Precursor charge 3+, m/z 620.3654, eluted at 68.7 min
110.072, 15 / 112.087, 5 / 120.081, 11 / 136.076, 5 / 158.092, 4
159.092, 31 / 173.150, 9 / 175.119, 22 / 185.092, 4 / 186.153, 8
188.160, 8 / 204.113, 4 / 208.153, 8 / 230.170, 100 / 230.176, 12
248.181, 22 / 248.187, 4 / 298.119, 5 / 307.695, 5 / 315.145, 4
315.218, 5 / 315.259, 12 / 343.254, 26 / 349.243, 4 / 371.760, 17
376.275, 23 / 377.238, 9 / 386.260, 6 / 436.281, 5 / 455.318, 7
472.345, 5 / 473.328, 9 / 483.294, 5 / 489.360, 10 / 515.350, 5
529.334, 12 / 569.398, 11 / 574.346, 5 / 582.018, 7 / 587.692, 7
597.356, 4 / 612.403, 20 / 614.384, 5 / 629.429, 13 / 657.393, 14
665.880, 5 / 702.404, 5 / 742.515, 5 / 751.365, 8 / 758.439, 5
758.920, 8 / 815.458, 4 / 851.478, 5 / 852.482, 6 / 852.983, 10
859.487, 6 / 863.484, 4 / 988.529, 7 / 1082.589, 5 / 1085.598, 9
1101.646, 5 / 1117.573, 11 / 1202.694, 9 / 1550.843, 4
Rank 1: [TMT6plex]-LWQTTEEIPK[TMT6plex]R
Confidence: confident, 99%
Alternatives: none
PTMs: a TMT 6/10/11-plex tag on the N-terminus and a TMT 6/10/11-plex tag on K10
Formula: C79[13C]8H141N19[15N]2O23
Theoretical neutral mass: 1858.0718 Da
Error: +1.4 ppm
Intensity explained: 54%
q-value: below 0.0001
Protein's organism: Homo sapiens
Precursor neutral mass: 1858.074 Da
Order taken from the database: P9-K10
Peak identities: immonium R-NH3 (112.087) | y1-NH3 (158.092) | immonium W (159.092) | y1 (175.119) | intact tag (230.170) | y3++ (315.218) | a1 (315.259) | b1 (343.254) | y4++ (371.760) | y5++ (436.281) | y2-NH3 (515.350) | b2 (529.334) | y3-NH3 (612.403) | y3 (629.429) | b3 (657.393) | y9++ (665.880) | y4 (742.515) | b4 (758.439) | y10++ (758.920) | b5 (859.487) | b6 (988.529) | y7 (1101.646) | b7 (1117.573) | y8 (1202.694)

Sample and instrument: Sample from Homo sapiens. The sample: run type: fraction series; material: cells; fraction: 6. The digest was prepared with trypsin. Run on Q Exactive HF, fragmented with HCD.